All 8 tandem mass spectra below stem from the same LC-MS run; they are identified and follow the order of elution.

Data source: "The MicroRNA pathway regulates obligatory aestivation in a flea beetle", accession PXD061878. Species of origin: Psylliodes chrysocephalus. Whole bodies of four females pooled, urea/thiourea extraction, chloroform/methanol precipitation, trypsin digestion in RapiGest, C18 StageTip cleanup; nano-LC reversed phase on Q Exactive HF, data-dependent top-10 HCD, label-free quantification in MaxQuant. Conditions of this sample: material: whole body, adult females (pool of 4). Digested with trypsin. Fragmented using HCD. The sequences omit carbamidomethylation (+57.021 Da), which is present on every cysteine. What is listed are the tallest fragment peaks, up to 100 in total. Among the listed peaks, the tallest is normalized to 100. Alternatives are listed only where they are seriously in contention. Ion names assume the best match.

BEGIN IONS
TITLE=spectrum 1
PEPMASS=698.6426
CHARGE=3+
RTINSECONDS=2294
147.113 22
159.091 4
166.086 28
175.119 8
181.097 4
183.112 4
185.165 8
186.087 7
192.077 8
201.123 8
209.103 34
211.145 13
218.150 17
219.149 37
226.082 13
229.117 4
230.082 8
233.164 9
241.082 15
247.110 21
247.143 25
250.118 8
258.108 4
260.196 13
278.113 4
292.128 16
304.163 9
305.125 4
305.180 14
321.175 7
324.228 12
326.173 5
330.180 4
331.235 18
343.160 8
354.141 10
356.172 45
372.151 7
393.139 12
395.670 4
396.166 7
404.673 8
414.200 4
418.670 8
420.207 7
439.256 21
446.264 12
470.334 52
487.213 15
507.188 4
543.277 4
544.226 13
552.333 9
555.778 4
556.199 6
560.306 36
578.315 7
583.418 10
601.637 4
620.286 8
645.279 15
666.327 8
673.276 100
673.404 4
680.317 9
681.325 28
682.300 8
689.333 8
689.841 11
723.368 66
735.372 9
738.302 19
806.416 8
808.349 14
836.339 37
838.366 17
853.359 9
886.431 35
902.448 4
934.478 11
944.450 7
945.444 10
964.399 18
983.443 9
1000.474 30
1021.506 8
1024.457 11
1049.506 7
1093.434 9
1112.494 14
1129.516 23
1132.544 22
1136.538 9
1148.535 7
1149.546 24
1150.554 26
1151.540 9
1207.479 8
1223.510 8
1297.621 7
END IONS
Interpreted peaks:
- y1 +K, 147.11
- y2 +A, 218.15
- y3 +L, 331.24
- y4 +D, 446.26
- y5 +N, 560.31
- y6 +Y, 723.37
- y7 +Y, 886.43
- y8 +N, 1000.47
- y9 +E, 1129.52
- b2 +AH, 209.10
- b3 +F, 356.17
- b4 +M, 487.21
- b6 +GE, 673.28
- b7 +Y, 836.34
- b7++, 418.67
- b8 +Q, 964.40
- b9 +E, 1093.43
- b10 +N, 1207.48
- y2-NH3, 201.12
- y5-NH3, 543.28
- y8-NH3, 983.44
- y9-NH3, 1112.49
- y10-H2O++, 620.29
- a6, 645.28
- a7, 808.35
- int. DL, 229.12
- int. NY-CO, 250.12
- int. QE, 258.11
- int. NY, 278.11
- int. YQ, 292.13
- int. NDL, 343.16
- int. QEN-H2O, 354.14
- int. QEN, 372.15
- int. YND, 393.14
- int. NDLA, 414.20
First choice: AHFMGEYQENYYNDLAK with an M+1 precursor (confidence 99%)
Intensity explained: 48%; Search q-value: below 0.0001

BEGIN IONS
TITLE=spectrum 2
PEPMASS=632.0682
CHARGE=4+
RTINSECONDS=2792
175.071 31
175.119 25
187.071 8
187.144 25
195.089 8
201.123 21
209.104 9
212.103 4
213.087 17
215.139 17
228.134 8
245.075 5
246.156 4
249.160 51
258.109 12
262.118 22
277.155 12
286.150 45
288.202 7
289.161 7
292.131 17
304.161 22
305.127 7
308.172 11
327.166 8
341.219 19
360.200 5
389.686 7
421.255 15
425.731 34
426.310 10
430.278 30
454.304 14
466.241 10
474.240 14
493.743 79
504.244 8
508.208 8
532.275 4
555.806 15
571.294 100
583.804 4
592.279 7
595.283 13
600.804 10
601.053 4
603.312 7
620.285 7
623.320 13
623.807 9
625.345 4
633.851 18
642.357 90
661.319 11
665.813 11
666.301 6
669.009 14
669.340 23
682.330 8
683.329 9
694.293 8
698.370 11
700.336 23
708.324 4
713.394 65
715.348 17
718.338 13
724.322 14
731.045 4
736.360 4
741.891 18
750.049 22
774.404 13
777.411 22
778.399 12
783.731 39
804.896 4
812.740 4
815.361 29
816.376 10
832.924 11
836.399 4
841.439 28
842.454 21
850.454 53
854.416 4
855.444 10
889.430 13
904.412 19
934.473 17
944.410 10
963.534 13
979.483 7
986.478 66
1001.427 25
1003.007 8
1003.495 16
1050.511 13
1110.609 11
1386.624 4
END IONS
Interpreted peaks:
- y1 +R, 175.12
- y2 +A, 246.16
- y4 +LA, 430.28
- y6 +PD, 642.36
- y7 +A, 713.39
- y8 +H, 850.45
- y8++, 425.73
- y9 +L, 963.53
- y10 +F, 1110.61
- y10++, 555.81
- y12++ +GV, 633.85
- y13++ +E, 698.37
- y14++ +S, 741.89
- y15++ +A, 777.41
- y16++ +Q, 841.44
- y17++ +W, 934.47
- y17+++, 623.32
- y18++ +H, 1003.01
- y18+++, 669.01
- y20+++ +SV, 731.05
- y21+++ +G, 750.05
- y22+++ +T, 783.73
- y23+++ +S, 812.74
- b2 +SS, 175.07
- b21+++, 736.36
- y12-NH3++, 625.35
- y16-NH3++, 832.92
- b3-H2O, 258.11
- y18+++ iso1, 669.34
First choice: SSTGSVHWQASEGVFLHAPDLAAR with an M+2 precursor (confidence 99%)
Intensity explained: 37%; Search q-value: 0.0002

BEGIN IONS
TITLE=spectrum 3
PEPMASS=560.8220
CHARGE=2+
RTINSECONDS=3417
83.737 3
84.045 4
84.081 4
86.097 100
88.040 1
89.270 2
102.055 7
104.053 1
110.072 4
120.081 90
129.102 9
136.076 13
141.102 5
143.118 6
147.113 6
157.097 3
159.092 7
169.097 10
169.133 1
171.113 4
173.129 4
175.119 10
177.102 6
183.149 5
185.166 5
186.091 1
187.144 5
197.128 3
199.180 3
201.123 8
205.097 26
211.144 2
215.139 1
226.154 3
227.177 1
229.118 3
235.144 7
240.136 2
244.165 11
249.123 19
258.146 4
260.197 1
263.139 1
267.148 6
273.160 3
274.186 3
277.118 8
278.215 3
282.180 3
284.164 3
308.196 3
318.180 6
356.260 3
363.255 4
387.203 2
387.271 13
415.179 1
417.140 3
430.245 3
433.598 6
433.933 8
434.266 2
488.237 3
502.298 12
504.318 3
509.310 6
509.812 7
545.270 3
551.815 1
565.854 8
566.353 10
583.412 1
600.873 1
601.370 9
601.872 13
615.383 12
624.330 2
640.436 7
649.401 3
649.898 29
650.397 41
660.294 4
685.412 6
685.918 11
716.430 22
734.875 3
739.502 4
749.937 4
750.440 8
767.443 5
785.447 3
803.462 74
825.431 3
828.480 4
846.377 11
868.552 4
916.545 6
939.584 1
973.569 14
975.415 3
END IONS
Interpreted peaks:
- y1 +R, 175.12
- y2 +V, 274.19
- y3 +I, 387.27
- y4 +D, 502.30
- y5 +L, 615.38
- y5++, 308.20
- y6 +T, 716.43
- y7 +S, 803.46
- y8 +I, 916.55
- y9 +G, 973.57
- b2 +FG, 205.10
- b3 +I, 318.18
- y7-H2O, 785.45
- b4-H2O, 387.20
- a2, 177.10
- precursor-H2O++, 551.82
- int. GI-CO, 143.12
- int. GI, 171.11
- int. IS-CO, 173.13
- int. TL-CO, 187.14
- int. TL-H2O, 197.13
- int. IS, 201.12
- int. TL, 215.14
- int. LD, 229.12
- int. GIS-H2O, 240.14
- int. GIS, 258.15
- L/I immonium, 86.10
- D immonium, 88.04
- F immonium, 120.08
First choice: FGISTLDIVR (confidence 99%)
Precursor mass error: +0.6 ppm; Intensity explained: 52%; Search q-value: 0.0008

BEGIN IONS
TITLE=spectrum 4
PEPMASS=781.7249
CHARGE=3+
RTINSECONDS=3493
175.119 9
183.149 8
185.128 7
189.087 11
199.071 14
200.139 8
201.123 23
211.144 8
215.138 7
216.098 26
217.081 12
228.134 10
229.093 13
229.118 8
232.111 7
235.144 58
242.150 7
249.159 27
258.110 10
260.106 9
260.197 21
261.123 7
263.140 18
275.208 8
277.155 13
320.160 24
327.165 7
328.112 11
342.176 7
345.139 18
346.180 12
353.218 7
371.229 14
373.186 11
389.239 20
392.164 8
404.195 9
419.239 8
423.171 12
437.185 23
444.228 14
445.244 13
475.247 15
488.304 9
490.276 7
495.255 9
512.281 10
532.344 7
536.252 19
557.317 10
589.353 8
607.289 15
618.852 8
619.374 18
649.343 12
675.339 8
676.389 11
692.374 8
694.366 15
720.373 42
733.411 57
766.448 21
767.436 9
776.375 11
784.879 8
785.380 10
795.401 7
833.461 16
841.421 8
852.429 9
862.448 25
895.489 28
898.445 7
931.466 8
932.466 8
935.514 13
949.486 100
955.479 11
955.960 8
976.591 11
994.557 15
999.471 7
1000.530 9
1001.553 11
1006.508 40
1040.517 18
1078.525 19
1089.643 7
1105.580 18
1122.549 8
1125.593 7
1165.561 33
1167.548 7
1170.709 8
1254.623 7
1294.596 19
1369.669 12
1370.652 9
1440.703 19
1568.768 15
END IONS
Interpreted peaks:
- y2 +IK, 260.20
- y3 +E, 389.24
- y4 +V, 488.30
- y5 +T, 589.35
- y6 +S, 676.39
- y7 +G, 733.41
- y8 +E, 862.45
- y9 +S, 949.49
- y9++, 475.25
- y10 +E, 1078.53
- y11 +S, 1165.56
- y12 +E, 1294.60
- b2 +IY, 277.16
- b3 +C, 437.19
- b4 +V, 536.25
- b5 +L, 649.34
- b6 +A, 720.37
- b7 +L, 833.46
- y3-H2O, 371.23
- y9-H2O, 931.47
- y9-NH3, 932.47
- a2, 249.16
- int. SQE, 345.14
- int. YCV, 423.17
- int. CVLA, 444.23
First choice: IYCVLALSQESESEGSTVEIK with an M+1 precursor (confidence 90%)
Intensity explained: 38%; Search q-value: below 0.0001

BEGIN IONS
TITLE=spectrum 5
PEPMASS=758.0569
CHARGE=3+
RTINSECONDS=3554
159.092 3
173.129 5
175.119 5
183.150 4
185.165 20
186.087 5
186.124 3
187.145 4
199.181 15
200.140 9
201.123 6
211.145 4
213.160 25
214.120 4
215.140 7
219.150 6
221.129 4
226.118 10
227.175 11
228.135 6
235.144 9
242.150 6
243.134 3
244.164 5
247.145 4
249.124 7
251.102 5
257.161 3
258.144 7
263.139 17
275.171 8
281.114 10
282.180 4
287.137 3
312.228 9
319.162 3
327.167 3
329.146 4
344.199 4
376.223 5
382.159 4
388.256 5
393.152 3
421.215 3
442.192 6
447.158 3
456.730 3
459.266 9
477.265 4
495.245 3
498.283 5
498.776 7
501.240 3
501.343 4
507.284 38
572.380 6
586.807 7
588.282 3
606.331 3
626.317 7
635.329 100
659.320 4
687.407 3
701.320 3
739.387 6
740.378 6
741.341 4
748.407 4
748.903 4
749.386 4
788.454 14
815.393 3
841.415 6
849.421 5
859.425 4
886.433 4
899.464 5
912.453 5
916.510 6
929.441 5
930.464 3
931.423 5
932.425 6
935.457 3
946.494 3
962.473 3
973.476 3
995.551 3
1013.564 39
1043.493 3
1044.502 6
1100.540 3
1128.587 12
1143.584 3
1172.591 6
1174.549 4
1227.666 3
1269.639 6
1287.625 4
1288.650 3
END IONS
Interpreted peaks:
- y2 +QK, 275.17
- y3 +I, 388.26
- y4 +L, 501.34
- y5 +A, 572.38
- y6 +D, 687.41
- y6++, 344.20
- y7 +T, 788.45
- y8 +Q, 916.51
- y9 +P, 1013.56
- y9++, 507.28
- y10 +D, 1128.59
- y11 +V, 1227.67
- b2 +VL, 213.16
- b3 +V, 312.23
- b8, 859.43
- b9 +A, 930.46
- b10 +N, 1044.50
- b11 +V, 1143.58
- y2-H2O, 257.16
- y2-NH3, 258.14
- y9-H2O, 995.55
- y9-H2O++, 498.28
- y9-NH3++, 498.78
- b7-H2O, 740.38
- b8-H2O, 841.42
- b9-H2O, 912.45
- a2, 185.17
- int. TAN, 287.14
- int. PQT, 327.17
- int. NVD, 329.15
- int. DPQT, 442.19
- int. MDEA, 447.16
- int. PQTDAL, 626.32
First choice: VLVMDEATANVDPQTDALIQK with an M+1 precursor (confidence 99%)
Intensity explained: 39%; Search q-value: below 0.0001

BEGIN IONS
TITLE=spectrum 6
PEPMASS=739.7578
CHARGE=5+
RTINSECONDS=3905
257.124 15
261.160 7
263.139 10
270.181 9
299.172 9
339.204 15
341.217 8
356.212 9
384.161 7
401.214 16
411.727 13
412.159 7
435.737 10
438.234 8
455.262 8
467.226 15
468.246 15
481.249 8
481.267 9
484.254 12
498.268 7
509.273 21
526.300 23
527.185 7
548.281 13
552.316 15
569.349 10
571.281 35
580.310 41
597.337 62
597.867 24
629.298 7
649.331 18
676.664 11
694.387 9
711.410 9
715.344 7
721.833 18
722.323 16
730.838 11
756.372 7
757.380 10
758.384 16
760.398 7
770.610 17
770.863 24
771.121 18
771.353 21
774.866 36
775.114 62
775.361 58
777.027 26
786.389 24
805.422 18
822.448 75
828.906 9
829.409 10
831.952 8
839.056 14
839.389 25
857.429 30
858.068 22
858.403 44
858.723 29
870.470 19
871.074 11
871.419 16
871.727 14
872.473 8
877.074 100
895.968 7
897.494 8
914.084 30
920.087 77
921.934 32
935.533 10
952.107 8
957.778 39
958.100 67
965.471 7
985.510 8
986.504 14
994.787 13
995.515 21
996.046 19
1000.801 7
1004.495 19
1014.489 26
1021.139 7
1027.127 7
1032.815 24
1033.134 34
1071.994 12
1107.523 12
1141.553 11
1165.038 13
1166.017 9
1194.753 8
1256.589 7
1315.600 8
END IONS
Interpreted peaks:
- y3 +PER, 401.21
- y4 +F, 548.28
- y5 +T, 649.33
- y6 +H, 786.39
- y7 +A, 857.43
- y8 +F, 1004.50
- y9 +H, 1141.55
- y9++, 571.28
- y10 +D, 1256.59
- y11++ +W, 721.83
- y13++ +TI, 828.91
- y15++ +GE, 921.93
- y17++ +GK, 1014.49
- y17+++, 676.66
- y18++ +D, 1071.99
- y19++ +A, 1107.52
- y20++ +D, 1165.04
- y20+++, 777.03
- y21+++ +W, 839.06
- y22+++ +G, 858.07
- y23+++ +G, 877.07
- y24+++ +E, 920.09
- y25+++ +I, 957.78
- y27+++ +PQ, 1032.82
- b3 +IGV, 270.18
- b4 +A, 341.22
- b5 +N, 455.26
- b6 +A, 526.30
- b7 +A, 597.34
- b8 +P, 694.39
- b9 +Q, 822.45
- b10 +I, 935.53
- b5-NH3, 438.23
- b6-NH3, 509.27
- b7-NH3, 580.31
- b9-NH3, 805.42
- int. ANA, 257.12
- int. PQI, 339.20
- int. PQIE, 468.25
- y13++ iso1, 829.41
- y21+++ iso1, 839.39
- y22+++ iso1, 858.40
First choice: IGVANAAPQIEGGWDADGKGETIWDHFAHTFPER with an M+2 precursor (confidence 99%)
Intensity explained: 54%; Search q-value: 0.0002

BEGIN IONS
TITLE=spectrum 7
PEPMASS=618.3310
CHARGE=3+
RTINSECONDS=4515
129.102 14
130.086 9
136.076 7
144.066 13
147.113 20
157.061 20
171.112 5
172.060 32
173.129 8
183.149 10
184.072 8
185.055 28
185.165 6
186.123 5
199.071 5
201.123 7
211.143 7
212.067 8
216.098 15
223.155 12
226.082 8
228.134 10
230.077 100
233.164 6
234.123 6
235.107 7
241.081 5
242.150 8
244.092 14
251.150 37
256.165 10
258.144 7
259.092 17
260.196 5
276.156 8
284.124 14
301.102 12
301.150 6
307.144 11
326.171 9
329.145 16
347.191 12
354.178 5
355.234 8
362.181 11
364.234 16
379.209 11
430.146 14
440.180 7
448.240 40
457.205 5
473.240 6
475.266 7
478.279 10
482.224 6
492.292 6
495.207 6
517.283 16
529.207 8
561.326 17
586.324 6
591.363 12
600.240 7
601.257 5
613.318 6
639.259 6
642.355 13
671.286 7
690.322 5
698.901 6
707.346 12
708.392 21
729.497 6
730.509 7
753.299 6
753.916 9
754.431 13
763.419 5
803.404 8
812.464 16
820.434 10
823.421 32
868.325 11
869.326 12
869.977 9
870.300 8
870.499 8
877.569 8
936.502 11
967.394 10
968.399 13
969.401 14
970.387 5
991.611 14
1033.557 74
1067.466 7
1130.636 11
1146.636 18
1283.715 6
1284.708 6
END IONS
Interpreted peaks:
- y1 +K, 147.11
- y2 +E, 276.16
- y3 +A, 347.19
- y4 +T, 448.24
- y5 +I, 561.33
- y6 +F, 708.39
- y7 +D, 823.42
- y8 +L, 936.50
- y9 +P, 1033.56
- y9++, 517.28
- y10 +L, 1146.64
- y11 +H, 1283.72
- y11++, 642.36
- y12++ +I, 698.90
- y14++ +VQ, 812.46
- y15++ +N[+0.9840], 869.98
- b2 +NN[+0.9840], 230.08
- b3 +V, 329.15
- b4 +Q, 457.21
- b6 +IH, 707.35
- b6++, 354.18
- b7 +L, 820.43
- y1-H2O, 129.10
- y1-NH3, 130.09
- y2-H2O, 258.14
- y13-H2O++, 753.92
- b2-H2O, 212.07
- b4-NH3, 440.18
- b6-NH3, 690.32
- b7-NH3, 803.40
- a3, 301.15
- int. LP-CO, 183.15
- int. LP, 211.14
- int. IH-CO, 223.16
- int. VQ, 228.13
- int. QI, 242.15
- int. IH, 251.15
- int. PLD, 326.17
- int. IHL, 364.23
- int. QIH, 379.21
- int. PLDF, 473.24
- int. VQIH, 478.28
- int. QIHL, 492.29
- int. PLDFI, 586.32
- y11 iso1, 1284.71
First choice: NN[+0.9840]VQIHLPLDFITAEK (confidence 90%); N[+0.9840]NVQIHLPLDFITAEK (confidence 5%)
Localization is not certain.
Precursor mass error: -1.0 ppm; Intensity explained: 56%; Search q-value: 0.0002

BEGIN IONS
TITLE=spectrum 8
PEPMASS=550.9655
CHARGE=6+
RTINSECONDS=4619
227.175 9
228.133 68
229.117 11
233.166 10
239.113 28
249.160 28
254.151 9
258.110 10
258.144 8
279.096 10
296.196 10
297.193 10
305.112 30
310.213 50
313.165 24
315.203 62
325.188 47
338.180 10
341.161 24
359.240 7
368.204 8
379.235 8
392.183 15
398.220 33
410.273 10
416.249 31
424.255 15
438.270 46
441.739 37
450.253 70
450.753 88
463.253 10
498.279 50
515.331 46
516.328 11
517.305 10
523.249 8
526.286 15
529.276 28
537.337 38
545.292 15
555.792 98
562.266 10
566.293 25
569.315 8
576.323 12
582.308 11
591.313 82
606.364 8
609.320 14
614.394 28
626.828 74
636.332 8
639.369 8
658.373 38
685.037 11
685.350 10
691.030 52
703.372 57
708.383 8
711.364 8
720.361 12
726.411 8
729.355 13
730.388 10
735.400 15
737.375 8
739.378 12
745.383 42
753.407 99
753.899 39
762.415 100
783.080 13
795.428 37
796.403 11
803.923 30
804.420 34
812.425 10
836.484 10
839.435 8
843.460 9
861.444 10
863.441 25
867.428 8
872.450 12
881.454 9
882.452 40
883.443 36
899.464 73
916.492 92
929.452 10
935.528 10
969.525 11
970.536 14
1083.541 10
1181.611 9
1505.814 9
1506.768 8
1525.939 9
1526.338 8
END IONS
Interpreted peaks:
- y3 +PAK, 315.20
- y4 +T, 416.25
- y5 +E, 545.29
- y6 +I, 658.37
- y7 +H, 795.43
- y7++, 398.22
- y8++ +S, 441.74
- y9++ +L, 498.28
- y10++ +D, 555.79
- y11 +A, 1181.61
- y11++, 591.31
- y12++ +A, 626.83
- y16++, 803.92
- y17++ +H, 872.45
- y20+++ +DLV, 691.03
- y21+++ +Y, 745.38
- y22+++ +L, 783.08
- b2 +IN, 228.13
- b3 +P, 325.19
- b4 +L, 438.27
- b5 +V, 537.34
- b7 +SE, 753.41
- b25+++, 881.45
- y11-H2O++, 582.31
- y17-H2O++, 863.44
- y19-H2O++, 969.53
- b6-H2O, 606.36
- b7-H2O, 735.40
- b9-H2O, 935.53
- a3, 297.19
- a4, 410.27
- int. DL, 229.12
- int. HT, 239.11
- int. PGV, 254.15
- int. AAD, 258.11
- int. YD, 279.10
- int. PLV, 310.21
- int. VHT, 338.18
- int. LYD, 392.18
- int. NPLV, 424.26
- int. PLVSE, 526.29
- int. PLVSEL, 639.37
- y16++ iso1, 804.42
First choice: INPLVSELSLYDLVHTPGVAADLSHIETPAK with an M+1 precursor (confidence 99%)
Intensity explained: 53%; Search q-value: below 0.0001